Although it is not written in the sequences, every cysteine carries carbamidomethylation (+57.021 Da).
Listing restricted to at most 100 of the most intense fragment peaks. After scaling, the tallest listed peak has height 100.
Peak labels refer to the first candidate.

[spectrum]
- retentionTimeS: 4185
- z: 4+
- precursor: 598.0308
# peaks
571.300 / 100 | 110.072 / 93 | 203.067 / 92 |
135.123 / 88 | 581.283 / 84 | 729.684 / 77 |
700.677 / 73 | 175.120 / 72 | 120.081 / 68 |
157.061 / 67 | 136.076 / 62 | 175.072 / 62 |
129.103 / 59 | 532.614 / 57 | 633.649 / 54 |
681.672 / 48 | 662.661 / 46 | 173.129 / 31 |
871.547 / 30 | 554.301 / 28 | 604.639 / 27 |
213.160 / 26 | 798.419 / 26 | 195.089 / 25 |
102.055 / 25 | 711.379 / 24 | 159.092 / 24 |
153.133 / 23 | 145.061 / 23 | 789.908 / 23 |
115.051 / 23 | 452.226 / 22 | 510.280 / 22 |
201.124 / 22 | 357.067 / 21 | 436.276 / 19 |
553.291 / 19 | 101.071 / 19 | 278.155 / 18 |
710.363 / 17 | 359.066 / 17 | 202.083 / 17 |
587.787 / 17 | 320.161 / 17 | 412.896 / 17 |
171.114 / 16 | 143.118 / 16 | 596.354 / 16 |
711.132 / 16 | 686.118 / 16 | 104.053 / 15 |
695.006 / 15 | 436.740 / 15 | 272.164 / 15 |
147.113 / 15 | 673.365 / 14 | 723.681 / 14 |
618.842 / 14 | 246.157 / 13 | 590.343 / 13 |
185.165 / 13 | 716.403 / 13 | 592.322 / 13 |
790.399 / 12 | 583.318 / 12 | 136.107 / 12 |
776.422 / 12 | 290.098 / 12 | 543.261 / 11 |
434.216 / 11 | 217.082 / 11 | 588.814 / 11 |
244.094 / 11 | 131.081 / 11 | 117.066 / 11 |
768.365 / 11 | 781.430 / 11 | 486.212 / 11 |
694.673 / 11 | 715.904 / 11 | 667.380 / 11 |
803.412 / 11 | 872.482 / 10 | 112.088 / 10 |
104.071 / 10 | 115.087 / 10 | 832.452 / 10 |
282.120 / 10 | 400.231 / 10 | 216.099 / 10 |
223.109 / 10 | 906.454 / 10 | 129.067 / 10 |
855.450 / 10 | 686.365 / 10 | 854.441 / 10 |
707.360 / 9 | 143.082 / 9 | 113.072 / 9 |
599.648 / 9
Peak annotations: y1 +R 175.120, y7 872.482, y7++ 436.740, y10++ +RHA 618.842, y10+++ 412.896, y13++ +PFD 798.419, y13+++ 532.614, y15++ +SE 906.454, y15+++ 604.639, y16+++ +S 633.649, y17+++ +S 662.661, y18+++ +G 681.672, y19+++ +G 700.677, y20+++ +S 729.684, b2 +SD 203.067, b3 +S 290.098, y7-NH3 855.450, y13-NH3++ 789.908, a2 175.072, internal SGG 202.083, E immonium 102.055, M immonium 104.053, H immonium 110.072, R-NH3 immonium 112.088, F immonium 120.081
Plausible peptides:
1. SDSGGSSSEPFDRHAPAMLRER, 90%
Theoretical neutral mass: 2388.0877 Da | Precursor error: +2.7 ppm | Intensity explained: 39% | Bonds covered: 10 of 21 | Protein: Protein PRRC2A (PRRC2A, P48634) | Protein positions: 759-780 | Species: Homo sapiens | Neutral mass: 2388.094 Da | Stretches of unproven order: S1-D2, S8-E9, P10-D12, R13-A15, P16-E21

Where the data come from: Species: Homo sapiens. Enzyme used for proteolysis: trypsin. The fragments were produced by HCD.